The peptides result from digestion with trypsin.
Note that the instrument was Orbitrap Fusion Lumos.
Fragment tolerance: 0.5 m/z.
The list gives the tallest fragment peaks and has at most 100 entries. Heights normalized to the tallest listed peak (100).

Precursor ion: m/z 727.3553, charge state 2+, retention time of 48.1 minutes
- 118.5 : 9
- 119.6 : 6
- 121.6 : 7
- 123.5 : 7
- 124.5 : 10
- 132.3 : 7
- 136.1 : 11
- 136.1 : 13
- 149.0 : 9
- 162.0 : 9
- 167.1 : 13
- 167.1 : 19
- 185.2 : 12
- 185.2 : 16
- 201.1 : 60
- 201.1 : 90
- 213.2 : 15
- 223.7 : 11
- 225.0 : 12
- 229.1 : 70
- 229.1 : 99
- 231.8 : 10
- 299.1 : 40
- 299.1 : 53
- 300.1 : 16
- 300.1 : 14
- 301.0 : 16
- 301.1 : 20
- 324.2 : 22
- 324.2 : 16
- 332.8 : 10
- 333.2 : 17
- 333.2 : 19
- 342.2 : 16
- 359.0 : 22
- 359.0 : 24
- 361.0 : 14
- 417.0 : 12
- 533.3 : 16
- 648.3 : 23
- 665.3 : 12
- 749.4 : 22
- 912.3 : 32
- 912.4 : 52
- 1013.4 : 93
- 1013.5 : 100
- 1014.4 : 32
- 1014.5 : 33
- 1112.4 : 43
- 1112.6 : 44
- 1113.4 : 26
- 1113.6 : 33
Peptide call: EVIVTYTDAEGEK
Match confidence: very high, 99%
Modified residues: none
Molecular formula: C63H100N14O25
Matched intensity: 41%
Cleavages seen: 8 of 12
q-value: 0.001
Observed mass: 1452.696 Da
Residues whose order the peaks leave open: E1-V2, A9-E10, G11-K13
Marked peaks:
* 136.1 = Imm-Y
* 201.1 = a2
* 229.1 = b2
* 324.2 = b3-H2O
* 333.2 = y3
* 342.2 = b3
* 533.3 = y5
* 648.3 = y6
* 749.4 = y7
* 912.4 = y8
* 1013.5 = y9
* 1014.4 = y9 iso1
* 1112.6 = y10
* 1113.4 = y10 iso1